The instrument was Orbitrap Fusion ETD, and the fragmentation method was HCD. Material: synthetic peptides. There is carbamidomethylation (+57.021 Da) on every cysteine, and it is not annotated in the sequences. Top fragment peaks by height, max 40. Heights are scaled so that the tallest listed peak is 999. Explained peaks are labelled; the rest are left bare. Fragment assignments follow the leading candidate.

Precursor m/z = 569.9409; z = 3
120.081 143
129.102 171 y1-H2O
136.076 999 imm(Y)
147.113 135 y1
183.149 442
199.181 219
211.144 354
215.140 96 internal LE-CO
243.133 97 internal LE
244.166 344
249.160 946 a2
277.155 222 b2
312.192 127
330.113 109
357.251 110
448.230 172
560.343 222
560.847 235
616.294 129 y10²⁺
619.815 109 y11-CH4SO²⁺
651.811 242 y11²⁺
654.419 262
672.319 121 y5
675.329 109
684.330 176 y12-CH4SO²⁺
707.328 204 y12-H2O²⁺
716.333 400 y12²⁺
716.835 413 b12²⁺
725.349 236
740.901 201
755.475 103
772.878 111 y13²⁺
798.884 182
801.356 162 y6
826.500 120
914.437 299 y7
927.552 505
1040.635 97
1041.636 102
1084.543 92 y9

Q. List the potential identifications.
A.
* YLEAM(ox)AVIEHMQEK, probability 99%